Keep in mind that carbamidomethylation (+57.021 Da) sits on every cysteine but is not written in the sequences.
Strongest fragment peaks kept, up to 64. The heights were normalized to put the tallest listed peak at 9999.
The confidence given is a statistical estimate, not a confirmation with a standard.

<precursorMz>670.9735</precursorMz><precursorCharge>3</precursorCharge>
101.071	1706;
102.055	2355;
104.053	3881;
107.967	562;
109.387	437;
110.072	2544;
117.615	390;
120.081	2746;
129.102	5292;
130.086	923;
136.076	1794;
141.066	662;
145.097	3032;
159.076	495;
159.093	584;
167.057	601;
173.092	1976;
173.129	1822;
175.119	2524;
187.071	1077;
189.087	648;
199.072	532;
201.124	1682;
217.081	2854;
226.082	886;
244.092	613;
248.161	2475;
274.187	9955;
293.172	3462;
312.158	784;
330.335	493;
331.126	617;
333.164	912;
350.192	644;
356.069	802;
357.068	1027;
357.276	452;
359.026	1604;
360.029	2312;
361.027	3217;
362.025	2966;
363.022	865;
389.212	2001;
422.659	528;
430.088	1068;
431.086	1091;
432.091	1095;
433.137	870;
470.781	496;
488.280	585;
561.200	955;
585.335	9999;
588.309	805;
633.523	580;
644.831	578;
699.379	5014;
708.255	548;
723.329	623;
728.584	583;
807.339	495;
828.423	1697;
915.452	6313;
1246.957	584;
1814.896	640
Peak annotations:
y1+: 175.119
y2+: 274.187
y3+: 389.212
y4+: 488.280
y5+: 585.335
y5++: 293.172
y6+: 699.379
y6++: 350.192
y7+: 828.423
y8+: 915.452
b2+: 187.071
b4+: 433.137
b5+: 561.200
a2+: 159.076
internal SI-CO: 173.129
internal TS: 189.087
internal SE-H2O: 199.072
internal SI: 201.124
internal SE: 217.081
internal DQ: 244.092
internal SEN: 331.126
immonium Q: 101.071
immonium E: 102.055
immonium M: 104.053
immonium F: 120.081
First choice: ADMDQFTSSISENPVDVR (99%)
Elemental formula: C83H131N23O33S | Intensity explained: 58% | Cleavages seen: 11 of 17 | Precursor neutral mass: 2009.899 Da | Order taken from the database: A1-D2, M3-D4, F6-I10

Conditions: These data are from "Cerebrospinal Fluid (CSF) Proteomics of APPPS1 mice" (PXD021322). The origin of the sample is Mus musculus. The sample: material: cerebrospinal fluid; time: adult. The digest was prepared with trypsin. Precursors were fragmented using HCD; instrument: Q Exactive.